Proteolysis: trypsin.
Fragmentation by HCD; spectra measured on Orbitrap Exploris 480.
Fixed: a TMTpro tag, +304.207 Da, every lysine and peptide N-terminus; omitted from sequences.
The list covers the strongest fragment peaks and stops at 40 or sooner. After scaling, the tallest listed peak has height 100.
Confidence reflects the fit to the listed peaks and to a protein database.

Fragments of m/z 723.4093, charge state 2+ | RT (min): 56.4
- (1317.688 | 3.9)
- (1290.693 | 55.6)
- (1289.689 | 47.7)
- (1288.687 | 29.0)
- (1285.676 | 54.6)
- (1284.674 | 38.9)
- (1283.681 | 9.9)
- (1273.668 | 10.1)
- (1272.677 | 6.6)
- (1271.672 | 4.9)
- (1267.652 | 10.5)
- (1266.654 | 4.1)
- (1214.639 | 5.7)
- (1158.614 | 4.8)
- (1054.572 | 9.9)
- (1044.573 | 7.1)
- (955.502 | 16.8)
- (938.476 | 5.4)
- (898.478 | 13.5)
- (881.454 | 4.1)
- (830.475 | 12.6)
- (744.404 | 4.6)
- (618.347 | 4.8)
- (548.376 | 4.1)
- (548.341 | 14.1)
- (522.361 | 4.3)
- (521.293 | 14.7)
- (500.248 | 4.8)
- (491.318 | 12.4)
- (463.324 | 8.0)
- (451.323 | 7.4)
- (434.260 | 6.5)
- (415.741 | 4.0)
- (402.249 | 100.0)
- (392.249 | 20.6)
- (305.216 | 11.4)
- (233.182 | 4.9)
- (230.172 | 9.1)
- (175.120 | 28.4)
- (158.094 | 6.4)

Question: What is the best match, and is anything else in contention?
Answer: {"SVGPGAGVDGGLR": "99%"}

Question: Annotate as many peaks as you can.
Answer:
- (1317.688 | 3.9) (?)
- (1290.693 | 55.6) (?)
- (1289.689 | 47.7) (?)
- (1288.687 | 29.0) (?)
- (1285.676 | 54.6) (?)
- (1284.674 | 38.9) (?)
- (1283.681 | 9.9) (?)
- (1273.668 | 10.1) (?)
- (1272.677 | 6.6) (?)
- (1271.672 | 4.9) (?)
- (1267.652 | 10.5) (?)
- (1266.654 | 4.1) (?)
- (1214.639 | 5.7) (?)
- (1158.614 | 4.8) (b(11))
- (1054.572 | 9.9) (y(12))
- (1044.573 | 7.1) (b(9))
- (955.502 | 16.8) (y(11))
- (938.476 | 5.4) (y(11)-NH3)
- (898.478 | 13.5) (y(10))
- (881.454 | 4.1) (y(10)-NH3)
- (830.475 | 12.6) (b(7))
- (744.404 | 4.6) (y(8))
- (618.347 | 4.8) (?)
- (548.376 | 4.1) (?)
- (548.341 | 14.1) (b(3))
- (522.361 | 4.3) (?)
- (521.293 | 14.7) (?)
- (500.248 | 4.8) (y(5)-NH3)
- (491.318 | 12.4) (b(2))
- (463.324 | 8.0) (a(2))
- (451.323 | 7.4) (?)
- (434.260 | 6.5) (?)
- (415.741 | 4.0) (?)
- (402.249 | 100.0) (y(4))
- (392.249 | 20.6) (b(1))
- (305.216 | 11.4) (tag ion)
- (233.182 | 4.9) (?)
- (230.172 | 9.1) (?)
- (175.120 | 28.4) (y(1))
- (158.094 | 6.4) (y(1)-NH3)

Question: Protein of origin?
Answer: Zinc finger protein 316 (Znf316, Q6PGE4), residues 670 to 682; it is shared, with other genes numbering 1.

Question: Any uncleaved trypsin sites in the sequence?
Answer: No.

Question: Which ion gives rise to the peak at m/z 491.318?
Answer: The ion b(2) gives the peak at m/z 491.318; it corresponds to the first 2 residues (SV), charge 1+.

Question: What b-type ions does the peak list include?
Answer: b1, b2, b3, b7, b9 and b11.